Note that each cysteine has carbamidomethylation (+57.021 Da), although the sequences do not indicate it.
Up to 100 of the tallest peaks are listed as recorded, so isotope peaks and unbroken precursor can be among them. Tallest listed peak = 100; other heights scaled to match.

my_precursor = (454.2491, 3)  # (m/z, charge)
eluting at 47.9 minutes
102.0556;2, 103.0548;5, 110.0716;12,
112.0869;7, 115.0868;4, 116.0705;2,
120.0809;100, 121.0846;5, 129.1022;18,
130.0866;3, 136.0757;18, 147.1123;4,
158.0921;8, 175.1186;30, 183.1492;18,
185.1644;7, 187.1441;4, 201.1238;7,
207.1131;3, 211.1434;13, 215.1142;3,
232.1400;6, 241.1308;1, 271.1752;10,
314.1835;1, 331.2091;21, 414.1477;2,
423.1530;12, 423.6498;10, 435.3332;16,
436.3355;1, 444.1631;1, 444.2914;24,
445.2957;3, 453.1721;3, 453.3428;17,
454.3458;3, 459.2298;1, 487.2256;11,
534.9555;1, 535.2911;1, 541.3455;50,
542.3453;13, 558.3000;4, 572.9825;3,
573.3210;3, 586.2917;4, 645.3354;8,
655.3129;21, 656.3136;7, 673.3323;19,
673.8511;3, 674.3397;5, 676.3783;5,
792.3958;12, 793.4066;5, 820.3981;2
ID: NRDTVSFPLVGR, 99%
Modifications: none | Intensity explained: 71% | Cleavages seen: 8 of 11 | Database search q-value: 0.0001 | From protein: Nuclear transport factor 2 (NTF2) family protein (MUK11.15, Q9FMC7) | Residues: 141-152 | Measured neutral mass: 1359.725 Da | Order taken from the database: N1-T4
Peak labels: 175.1186 (y1+), 232.1400 (y2+), 331.2091 (y3+), 444.2914 (y4+), 541.3455 (y5+), 271.1752 (y5++), 487.2256 (b4+), 586.2917 (b5+), 673.3323 (b6+), 820.3981 (b7+), 459.2298 (b8++), 158.0921 (y1-NH3+), 215.1142 (y2-NH3+), 314.1835 (y3-NH3+), 655.3129 (b6-H2O+), 558.3000 (a5+), 645.3354 (a6+), 792.3958 (a7+), 183.1492 (PL-CO internal), 201.1238 (TV internal), 211.1434 (PL internal), 112.0869 (Imm-R-NH3), 120.0809 (Imm-F), 121.0846 (Imm-F M+1), 445.2957 (y4+ M+1), 542.3453 (y5+ M+1), 656.3136 (b6-H2O+ M+1), 674.3397 (b6+ M+1)

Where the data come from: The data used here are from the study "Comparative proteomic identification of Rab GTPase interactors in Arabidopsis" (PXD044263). The sample was sourced from Arabidopsis thaliana. Conditions of this sample: strain: Col-0; material: roots; treatment: naphthyl acetic acid; dose: 5 µM; time: 3 days after treatment (17 days growth); medium: 0.3x Murashige and Skoog, 1% sucrose, liquid; extract: anti-GFP co-immunoprecipitation of crosslinked microsomes. For digestion, trypsin was used. MS/MS acquired on Q Exactive.